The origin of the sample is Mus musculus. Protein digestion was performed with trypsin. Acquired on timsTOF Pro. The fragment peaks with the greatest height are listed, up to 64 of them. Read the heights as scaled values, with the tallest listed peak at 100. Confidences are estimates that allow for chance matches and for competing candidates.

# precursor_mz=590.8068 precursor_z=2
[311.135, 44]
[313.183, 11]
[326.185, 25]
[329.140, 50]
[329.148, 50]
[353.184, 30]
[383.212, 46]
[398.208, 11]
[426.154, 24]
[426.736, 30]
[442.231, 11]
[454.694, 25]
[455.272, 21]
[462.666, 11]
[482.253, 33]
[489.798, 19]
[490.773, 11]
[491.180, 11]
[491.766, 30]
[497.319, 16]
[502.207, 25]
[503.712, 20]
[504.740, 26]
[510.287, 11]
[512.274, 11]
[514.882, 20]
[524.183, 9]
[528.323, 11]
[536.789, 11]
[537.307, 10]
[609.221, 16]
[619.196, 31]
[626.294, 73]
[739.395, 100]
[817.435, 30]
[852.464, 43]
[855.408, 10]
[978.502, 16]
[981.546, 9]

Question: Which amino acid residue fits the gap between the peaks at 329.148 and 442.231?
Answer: The gap amounts to 113.083; the matching residue is leucine or isoleucine (L/I) at residue mass 113.084.

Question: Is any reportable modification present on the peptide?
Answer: None.

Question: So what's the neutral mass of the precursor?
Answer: Computed: 1179.599 Da. Method: (m/z − 1.00728) × 2.

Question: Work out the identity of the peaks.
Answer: 383.212 -> y3 | 626.294 -> y5 | 739.395 -> y6 | 852.464 -> y7 | 426.736 -> y7++ | 490.773 -> y8++ | 329.148 -> b3 | 442.231 -> b4 | 482.253 -> y8-NH3++ | 311.135 -> b3-H2O | 537.307 -> b5-H2O

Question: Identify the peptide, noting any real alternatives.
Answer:
* AEQLLQDAHR (confident)